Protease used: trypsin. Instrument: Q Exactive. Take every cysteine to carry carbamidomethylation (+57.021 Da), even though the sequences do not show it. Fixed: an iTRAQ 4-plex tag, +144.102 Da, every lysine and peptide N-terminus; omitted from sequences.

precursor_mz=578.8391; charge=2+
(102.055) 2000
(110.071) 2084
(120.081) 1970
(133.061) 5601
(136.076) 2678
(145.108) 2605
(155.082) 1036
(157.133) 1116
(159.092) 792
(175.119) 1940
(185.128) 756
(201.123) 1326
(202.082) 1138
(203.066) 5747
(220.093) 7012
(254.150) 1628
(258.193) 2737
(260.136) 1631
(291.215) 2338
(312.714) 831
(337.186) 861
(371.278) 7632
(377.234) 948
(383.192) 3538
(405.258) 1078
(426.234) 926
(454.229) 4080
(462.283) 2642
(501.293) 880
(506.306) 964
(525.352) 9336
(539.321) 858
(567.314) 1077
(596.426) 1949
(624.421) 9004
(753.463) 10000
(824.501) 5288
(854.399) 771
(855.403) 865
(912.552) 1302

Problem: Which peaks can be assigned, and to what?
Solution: 133.061: y1 +N, 220.093: y2 +S, 258.193: b1 +I, 371.278: b2 +L, 525.352: b4 +PG, 624.421: b5 +V, 753.463: b6 +E, 824.501: b7 +A, 202.082: y2-H2O, 203.066: y2-NH3, 596.426: a5, 155.082: int PG, 157.133: int AL-CO, 185.128: int AL, 201.123: int LS, 254.150: int PGV, 383.192: int PGVE, 454.229: int PGVEA, 567.314: int PGVEAL, 102.055: imm E, 145.108: cleaved tag

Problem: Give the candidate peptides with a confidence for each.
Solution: {"ILPGVEALSN": "99%"}

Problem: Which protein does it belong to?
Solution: Phosphoglycerate kinase 2 (Pgk2, P09041), residues 407 to 416.

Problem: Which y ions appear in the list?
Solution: y1 and y2.